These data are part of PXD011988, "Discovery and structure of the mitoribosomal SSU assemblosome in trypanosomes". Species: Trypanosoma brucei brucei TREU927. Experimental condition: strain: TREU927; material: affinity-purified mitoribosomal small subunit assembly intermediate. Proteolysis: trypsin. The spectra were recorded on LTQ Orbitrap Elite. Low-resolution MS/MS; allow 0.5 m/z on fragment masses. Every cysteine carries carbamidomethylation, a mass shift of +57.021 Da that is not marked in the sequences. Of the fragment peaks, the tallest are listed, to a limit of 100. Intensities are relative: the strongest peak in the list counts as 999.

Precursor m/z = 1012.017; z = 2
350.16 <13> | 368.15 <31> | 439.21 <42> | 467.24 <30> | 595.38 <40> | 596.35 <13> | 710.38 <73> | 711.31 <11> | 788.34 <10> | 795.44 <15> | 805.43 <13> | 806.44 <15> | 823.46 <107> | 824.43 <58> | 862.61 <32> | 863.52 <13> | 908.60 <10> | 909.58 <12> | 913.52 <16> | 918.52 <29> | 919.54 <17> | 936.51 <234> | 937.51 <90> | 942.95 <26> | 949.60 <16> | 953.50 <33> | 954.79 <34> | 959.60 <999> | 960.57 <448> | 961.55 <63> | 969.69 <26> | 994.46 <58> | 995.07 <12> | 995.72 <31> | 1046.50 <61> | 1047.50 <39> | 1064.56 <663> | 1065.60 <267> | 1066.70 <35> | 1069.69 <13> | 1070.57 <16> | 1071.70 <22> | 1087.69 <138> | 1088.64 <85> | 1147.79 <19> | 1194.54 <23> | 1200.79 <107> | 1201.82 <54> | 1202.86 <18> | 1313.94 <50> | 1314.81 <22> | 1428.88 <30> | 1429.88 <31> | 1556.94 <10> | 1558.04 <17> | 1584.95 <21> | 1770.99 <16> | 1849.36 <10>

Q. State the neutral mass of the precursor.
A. Subtract 1.00728 from the m/z and multiply the result by 2: 2022.019 Da.

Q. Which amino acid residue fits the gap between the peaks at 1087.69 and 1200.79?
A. The separation is 113.10, consistent with leucine or isoleucine (L/I) at residue mass 113.08.

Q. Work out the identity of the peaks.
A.
350.16 → b3-H2O
368.15 → b3
467.24 → b4
595.38 → b5
596.35 → b5 iso1
710.38 → b6
711.31 → b6 iso1
805.43 → b7-H2O
806.44 → b7-NH3
823.46 → b7
824.43 → b7 iso1
862.61 → y7
863.52 → y7 iso1
918.52 → b8-H2O
936.51 → b8
937.51 → b8 iso1
954.79 → y16++
959.60 → y8
960.57 → y8 iso1
1046.50 → b9-H2O
1064.56 → b9
1065.60 → b9 iso1
1069.69 → y9-H2O
1087.69 → y9
1088.64 → y9 iso1
1200.79 → y10
1201.82 → y10 iso1
1313.94 → y11
1314.81 → y11 iso1
1428.88 → y12
1429.88 → y12 iso1
1584.95 → b14

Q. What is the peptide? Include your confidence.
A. DHDVQDILQPPNLVTYR
Conf.: firm, 99%